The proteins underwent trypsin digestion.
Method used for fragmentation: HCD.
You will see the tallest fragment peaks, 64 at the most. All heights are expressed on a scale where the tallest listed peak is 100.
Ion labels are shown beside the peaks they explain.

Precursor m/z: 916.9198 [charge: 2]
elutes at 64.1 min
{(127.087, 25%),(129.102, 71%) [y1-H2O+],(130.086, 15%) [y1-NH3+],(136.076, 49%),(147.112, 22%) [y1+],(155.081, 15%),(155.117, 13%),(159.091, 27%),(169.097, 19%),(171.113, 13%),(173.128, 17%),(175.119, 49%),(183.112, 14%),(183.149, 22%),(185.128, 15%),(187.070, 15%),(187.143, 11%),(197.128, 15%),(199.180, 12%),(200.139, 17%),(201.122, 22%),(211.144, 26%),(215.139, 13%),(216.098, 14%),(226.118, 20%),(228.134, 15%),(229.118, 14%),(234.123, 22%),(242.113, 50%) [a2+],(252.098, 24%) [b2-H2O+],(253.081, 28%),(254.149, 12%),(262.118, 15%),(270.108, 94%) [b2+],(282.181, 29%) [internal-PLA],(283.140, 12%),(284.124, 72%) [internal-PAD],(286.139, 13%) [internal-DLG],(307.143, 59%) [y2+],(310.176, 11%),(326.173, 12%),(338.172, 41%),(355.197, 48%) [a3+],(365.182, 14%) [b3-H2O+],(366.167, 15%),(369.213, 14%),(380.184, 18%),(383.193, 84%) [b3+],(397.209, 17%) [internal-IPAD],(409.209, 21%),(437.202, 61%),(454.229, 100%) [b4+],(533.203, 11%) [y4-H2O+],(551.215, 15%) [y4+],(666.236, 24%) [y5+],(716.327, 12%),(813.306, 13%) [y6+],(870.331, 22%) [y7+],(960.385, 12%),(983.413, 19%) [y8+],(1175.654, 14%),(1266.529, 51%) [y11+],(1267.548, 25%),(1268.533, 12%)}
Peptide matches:
- (+57.02)-DPLAIPADLGFDEDC(+57.02)K	low, 40%
- D(+57.02)PLAIPADLGFDEDC(+57.02)K	very low, 30%